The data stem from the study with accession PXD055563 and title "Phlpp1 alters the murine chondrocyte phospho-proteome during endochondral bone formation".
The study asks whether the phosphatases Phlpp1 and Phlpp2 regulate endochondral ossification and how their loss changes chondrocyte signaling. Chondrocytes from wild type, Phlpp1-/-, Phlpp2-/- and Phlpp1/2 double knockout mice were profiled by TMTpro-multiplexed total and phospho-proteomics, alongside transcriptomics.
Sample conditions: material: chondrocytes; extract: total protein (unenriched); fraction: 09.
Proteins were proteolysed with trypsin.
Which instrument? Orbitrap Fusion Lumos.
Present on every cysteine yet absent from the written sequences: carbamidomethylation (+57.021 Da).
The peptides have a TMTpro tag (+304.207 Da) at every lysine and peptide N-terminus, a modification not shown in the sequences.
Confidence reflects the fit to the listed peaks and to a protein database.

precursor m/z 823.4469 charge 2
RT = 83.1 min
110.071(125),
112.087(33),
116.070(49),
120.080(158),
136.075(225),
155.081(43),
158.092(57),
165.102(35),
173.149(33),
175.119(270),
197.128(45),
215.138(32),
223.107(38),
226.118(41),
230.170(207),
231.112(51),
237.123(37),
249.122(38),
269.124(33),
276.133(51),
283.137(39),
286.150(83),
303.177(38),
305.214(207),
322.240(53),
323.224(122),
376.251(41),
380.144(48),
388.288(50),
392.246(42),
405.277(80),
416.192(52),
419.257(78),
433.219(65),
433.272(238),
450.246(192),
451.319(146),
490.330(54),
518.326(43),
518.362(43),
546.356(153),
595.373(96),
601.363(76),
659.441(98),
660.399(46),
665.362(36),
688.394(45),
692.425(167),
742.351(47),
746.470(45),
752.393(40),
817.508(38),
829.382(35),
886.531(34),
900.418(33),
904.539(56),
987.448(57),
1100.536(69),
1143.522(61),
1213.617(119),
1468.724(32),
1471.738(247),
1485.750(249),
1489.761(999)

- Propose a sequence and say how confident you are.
  QLLSASYEFQR (very high, 99%)

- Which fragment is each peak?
  112.087 is immonium R-NH3 | 120.080 is immonium F | 136.075 is immonium Y | 158.092 is y1-NH3 | 175.119 is y1 | 286.150 is y2-NH3 | 303.177 is y2 | 305.214 is whole tag | 380.144 is internal-SYE | 405.277 is a1 | 433.219 is y3-NH3 | 433.272 is b1 | 450.246 is y3 | 518.362 is a2 | 546.356 is b2 | 659.441 is b3 | 742.351 is y5 | 746.470 is b4 | 817.508 is b5 | 829.382 is y6 | 886.531 is b6-H2O | 900.418 is y7 | 904.539 is b6 | 987.448 is y8 | 1100.536 is y9 | 1213.617 is y10

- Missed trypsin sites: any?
  The peptide contains none.

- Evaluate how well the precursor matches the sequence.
  Taking 823.4471 as the calculated m/z, the error equals -0.2 ppm.